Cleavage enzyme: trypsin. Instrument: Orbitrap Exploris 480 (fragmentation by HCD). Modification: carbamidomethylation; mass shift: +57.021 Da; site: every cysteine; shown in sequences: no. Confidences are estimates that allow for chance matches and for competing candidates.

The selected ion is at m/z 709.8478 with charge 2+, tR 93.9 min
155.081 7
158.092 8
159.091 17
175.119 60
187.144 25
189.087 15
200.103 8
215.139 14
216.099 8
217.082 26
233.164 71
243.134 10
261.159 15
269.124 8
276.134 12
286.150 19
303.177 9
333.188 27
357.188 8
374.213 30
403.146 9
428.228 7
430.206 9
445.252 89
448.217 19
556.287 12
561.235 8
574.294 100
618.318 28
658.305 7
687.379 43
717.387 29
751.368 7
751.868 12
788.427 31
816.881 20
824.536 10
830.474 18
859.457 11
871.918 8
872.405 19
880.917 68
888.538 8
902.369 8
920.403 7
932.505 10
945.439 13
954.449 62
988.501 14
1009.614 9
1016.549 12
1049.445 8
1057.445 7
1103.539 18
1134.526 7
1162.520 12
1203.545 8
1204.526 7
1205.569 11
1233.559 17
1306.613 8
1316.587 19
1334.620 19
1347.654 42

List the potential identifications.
{"SEADWLVGIN(+0.98)GTR": "very strong, 98%"}

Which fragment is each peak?
y1-NH3 at 158.092, imm W at 159.091, y1 at 175.119, a2 at 189.087, b2 at 217.082, y3 at 333.188, b4 at 403.146, y4-H2O at 430.206, y4 at 448.217, y6 at 618.318, y7 at 717.387, y8 at 830.474, y9 at 1016.549

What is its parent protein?
DNA topoisomerase (topB, Q1LHD5), residues 164 to 176.

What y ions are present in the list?
y1, y3, y4, y6, y7, y8 and y9.